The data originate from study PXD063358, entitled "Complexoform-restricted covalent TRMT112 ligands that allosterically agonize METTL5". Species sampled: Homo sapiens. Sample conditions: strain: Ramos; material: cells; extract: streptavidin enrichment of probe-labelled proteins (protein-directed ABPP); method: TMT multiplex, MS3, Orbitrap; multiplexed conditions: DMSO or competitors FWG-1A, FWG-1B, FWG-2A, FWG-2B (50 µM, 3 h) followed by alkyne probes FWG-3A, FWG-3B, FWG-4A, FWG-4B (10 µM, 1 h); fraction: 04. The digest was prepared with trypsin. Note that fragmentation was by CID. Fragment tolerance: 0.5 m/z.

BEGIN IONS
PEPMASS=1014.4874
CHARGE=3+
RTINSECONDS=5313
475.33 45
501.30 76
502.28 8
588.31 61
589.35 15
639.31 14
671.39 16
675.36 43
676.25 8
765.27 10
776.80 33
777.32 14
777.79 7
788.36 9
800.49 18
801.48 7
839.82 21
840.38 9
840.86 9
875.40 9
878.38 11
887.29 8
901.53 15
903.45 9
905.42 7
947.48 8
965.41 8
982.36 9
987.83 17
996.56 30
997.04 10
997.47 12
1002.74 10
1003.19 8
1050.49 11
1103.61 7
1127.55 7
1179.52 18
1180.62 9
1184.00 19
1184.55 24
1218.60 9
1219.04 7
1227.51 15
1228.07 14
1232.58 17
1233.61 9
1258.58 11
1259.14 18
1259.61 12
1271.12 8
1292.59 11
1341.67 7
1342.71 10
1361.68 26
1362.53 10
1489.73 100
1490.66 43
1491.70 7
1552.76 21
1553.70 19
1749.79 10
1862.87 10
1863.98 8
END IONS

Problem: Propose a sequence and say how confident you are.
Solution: [TMTpro]-GIPVETDSEEQPYLEM[Oxidation]DLSSPQTR [near certain, 99%]

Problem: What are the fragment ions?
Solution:
mz,ion
475.33,b2+
501.30,y4+
502.28,y4+ 13C
588.31,y5+
589.35,y5+ 13C
671.39,b4+
675.36,y6+
676.25,y6+ 13C
776.80,y13++
788.36,y7+
800.49,b5+
801.48,b5+ 13C
875.40,b13++
901.53,b6+
903.45,y8+
905.42,y15++
996.56,b15++
1050.49,y9+
1103.61,b8+
1127.55,b17++
1179.52,y10+
1180.62,y10+ 13C
1184.55,b18++
1218.60,b19-H2O++
1227.51,b19++
1232.58,b9+
1233.61,b9+ 13C
1271.12,b20++
1292.59,y11+
1361.68,b10+
1362.53,b10+ 13C
1489.73,b11+
1490.66,b11+ 13C
1552.76,y13+
1553.70,y13+ 13C
1749.79,b13+
1862.87,b14+
1863.98,b14+ 13C

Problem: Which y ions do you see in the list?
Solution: y4, y5, y6, y7, y8, y9, y10, y11, y13 and y15.

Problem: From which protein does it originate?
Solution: Caspase-8 (CASP8, Q14790), residues 368 to 391.

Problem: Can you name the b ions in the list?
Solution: b2, b4, b5, b6, b8, b9, b10, b11, b13, b14, b15, b17, b18, b19 and b20.